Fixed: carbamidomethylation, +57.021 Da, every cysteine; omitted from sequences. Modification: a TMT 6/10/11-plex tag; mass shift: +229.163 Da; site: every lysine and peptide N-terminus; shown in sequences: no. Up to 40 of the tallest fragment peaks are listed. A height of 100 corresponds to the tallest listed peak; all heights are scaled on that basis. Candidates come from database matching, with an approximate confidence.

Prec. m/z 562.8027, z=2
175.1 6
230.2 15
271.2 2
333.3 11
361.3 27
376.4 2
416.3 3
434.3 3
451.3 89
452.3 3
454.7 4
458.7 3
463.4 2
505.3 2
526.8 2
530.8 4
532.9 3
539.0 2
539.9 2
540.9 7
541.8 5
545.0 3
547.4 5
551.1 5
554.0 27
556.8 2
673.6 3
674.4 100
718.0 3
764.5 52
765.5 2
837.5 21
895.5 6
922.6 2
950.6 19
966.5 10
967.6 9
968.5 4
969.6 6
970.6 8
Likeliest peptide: MPTDYIR, 0.95
Matched intensity: 75% | Bonds covered: 4 of 6 | From protein: GRAM domain-containing protein 4 (GRAMD4, Q6IC98) | Residues whose order the peaks leave open: P2-D4
Annotation: 175.1 y1 | 451.3 y3 | 764.5 y6 | 361.3 b1 | 674.4 b4 | 837.5 b5 | 950.6 b6 | 434.3 y3-NH3 | 333.3 a1 | 554.0 parent-H2O 2+ | 452.3 y3 iso1 | 765.5 y6 iso1

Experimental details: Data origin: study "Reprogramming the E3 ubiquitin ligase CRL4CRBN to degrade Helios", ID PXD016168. The analysed material came from Homo sapiens. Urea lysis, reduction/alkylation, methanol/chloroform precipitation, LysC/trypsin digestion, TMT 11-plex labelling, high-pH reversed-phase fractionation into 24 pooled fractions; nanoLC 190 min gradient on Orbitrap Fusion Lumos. Experimental condition: run type: fraction series; strain: Jurkat; material: cells; health: T-cell acute lymphoblastic leukemia cell line; time: 4 hours; tmt channels: vehicle (DMSO) x3, ALV1 1 µM, ALV2 1 µM; fraction: 17. The proteins were cleaved with trypsin. Fragmentation by CID; spectra measured on Orbitrap Fusion Lumos. Fragment masses are of low resolution, good to about 0.5 m/z.